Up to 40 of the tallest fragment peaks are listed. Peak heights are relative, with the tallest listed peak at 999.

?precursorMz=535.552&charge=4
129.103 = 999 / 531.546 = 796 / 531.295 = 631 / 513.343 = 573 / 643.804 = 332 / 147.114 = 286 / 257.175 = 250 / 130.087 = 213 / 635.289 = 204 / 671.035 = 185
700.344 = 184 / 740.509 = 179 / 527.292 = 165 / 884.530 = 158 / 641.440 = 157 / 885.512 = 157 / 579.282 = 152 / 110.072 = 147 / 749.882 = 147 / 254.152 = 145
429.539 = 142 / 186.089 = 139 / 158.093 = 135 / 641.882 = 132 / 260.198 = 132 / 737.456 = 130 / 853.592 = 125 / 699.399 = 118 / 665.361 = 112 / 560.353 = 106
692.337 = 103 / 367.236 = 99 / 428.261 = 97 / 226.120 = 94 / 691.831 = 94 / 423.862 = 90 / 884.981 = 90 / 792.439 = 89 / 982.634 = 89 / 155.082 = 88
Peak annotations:
147.114: y1 +K
260.198: y2 +L
513.343: y5 +PGV
257.175: y5^2
641.440: y6 +K
740.509: y7 +V
853.592: y8 +I
982.634: y9 +E
560.353: y10^2 +H
641.882: y11^2 +Y
699.399: y12^2 +D
792.439: y13^2 +W
884.981: y15^2 +GQ
671.035: y17^3 +NK
428.261: b4
579.282: b9^2
643.804: b10^2 +E
429.539: b10^3
700.344: b11^2 +I
749.882: b12^2 +V
129.103: y1-H2O
130.087: y1-NH3
226.120: b2-NH3
635.289: b10-NH3^2
691.831: b11-NH3^2
531.295: prec-NH3^4
155.082: int PG
158.093: int GQ-CO
186.089: int GQ
254.152: int PGV
367.236: int PGVL
110.072: Imm-H
531.546: prec-NH3^4 isotope
692.337: b11-NH3^2 isotope
Peptide matches:
  KNKGQWDYHEIVKPGVLK [0.99]
PTMs: none
Chemical formula: C99H155N27O26
Monoisotopic mass: 2138.1637 Da
Explained intensity: 90%
Bonds covered: 14 of 17
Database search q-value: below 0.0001
Observed mass: 2138.179 Da
Residues whose order the peaks leave open: N2-K3, P14-V16

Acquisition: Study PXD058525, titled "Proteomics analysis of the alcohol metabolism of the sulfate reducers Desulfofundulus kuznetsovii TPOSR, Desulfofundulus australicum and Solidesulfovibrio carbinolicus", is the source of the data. Conditions of this sample: material: cells; genotype: wild type; treatment: electron donor: ethanol; dose: 20 mM; medium: sulfate basal medium with cobalt and vitamin B12; time: mid-exponential phase. Enzymatic digestion was performed using trypsin. Data were collected with HCD fragmentation on Orbitrap Exploris 480.